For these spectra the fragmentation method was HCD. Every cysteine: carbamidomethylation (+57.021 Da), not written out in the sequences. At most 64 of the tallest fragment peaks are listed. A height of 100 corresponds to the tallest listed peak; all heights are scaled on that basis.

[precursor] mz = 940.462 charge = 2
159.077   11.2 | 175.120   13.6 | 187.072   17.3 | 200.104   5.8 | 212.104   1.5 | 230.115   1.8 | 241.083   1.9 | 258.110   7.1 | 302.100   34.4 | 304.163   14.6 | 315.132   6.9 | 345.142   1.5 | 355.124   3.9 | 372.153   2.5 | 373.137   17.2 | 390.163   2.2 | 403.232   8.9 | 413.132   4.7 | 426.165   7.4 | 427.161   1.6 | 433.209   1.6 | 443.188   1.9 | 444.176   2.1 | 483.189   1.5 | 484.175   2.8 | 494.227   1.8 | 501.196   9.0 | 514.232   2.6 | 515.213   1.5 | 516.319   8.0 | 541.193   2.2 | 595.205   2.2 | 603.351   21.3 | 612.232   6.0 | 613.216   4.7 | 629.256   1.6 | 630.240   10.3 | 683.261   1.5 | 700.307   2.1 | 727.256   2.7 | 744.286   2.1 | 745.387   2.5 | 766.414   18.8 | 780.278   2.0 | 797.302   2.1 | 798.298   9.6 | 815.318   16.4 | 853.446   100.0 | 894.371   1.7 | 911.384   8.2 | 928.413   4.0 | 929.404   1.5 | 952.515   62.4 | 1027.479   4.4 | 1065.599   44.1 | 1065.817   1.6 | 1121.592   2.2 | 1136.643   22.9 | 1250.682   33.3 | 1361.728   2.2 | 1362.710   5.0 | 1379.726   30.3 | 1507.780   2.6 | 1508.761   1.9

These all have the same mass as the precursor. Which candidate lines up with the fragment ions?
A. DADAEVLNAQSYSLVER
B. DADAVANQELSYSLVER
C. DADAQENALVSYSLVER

C, that is, DADAQENALVSYSLVER. The b and y ion matches total 12 for A, 12 for B and 22 for C.

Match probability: 99%
Peaks accounted for: y(7) (853.446), y(8) (952.515), y(9) (1065.599), b(3) (302.100), y(11) (1250.682), y(12) (1379.726), y(10) (1136.643), y(5) (603.351), y(6) (766.414), b(2) (187.072), b(4) (373.137), b(8) (815.318), y(2) (304.163), y(1) (175.120), a(2) (159.077), b(6) (630.240), b(8)-NH3 (798.298), b(5) (501.196), y(3) (403.232), b(9)-NH3 (911.384), y(4) (516.319), QE internal (258.110), DAQ internal (315.132), b(6)-H2O (612.232), AQ internal (200.104), y(12)-NH3 (1362.710), b(6)-NH3 (613.216), b(10) (1027.479), b(9) (928.413), b(4)-H2O (355.124), b(5)-NH3 (484.175), b(7)-NH3 (727.256), y(13) (1507.780), QEN internal (372.153), y(13)-H2O^2+ (745.387), DAQE internal (444.176), b(7) (744.286), AQEN internal (443.188), QE-CO internal (230.115), a(4) (345.142), b(5)-H2O (483.189)